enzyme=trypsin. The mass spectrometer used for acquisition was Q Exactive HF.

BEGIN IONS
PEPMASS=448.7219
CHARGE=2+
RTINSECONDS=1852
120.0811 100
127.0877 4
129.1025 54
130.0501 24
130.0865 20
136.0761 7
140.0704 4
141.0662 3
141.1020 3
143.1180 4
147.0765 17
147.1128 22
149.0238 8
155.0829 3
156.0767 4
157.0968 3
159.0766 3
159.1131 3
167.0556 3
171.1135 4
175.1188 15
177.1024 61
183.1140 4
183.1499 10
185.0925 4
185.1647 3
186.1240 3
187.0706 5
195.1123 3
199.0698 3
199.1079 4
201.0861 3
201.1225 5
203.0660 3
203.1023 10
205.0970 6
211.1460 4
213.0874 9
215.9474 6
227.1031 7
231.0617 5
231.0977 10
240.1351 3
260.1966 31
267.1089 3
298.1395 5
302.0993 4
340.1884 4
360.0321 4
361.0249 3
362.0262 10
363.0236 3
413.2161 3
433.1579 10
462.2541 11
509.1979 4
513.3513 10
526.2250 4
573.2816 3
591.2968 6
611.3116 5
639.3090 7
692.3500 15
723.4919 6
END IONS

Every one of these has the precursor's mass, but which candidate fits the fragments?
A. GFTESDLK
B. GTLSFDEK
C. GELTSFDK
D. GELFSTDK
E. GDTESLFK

A
The b and y ions that match come to 6 for A, 2 for B, 2 for C, 2 for D and 1 for E.

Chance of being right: 98%
Assigned peaks: 147.1128 -> y1; 260.1966 -> y2; 462.2541 -> y4; 591.2968 -> y5; 692.3500 -> y6; 205.0970 -> b2; 129.1025 -> y1-H2O; 130.0865 -> y1-NH3; 573.2816 -> y5-H2O; 177.1024 -> a2; 203.0660 -> internal SD; 203.1023 -> internal TE-CO; 213.0874 -> internal TE-H2O; 231.0977 -> internal TE; 433.1579 -> internal TESD; 120.0811 -> Imm-F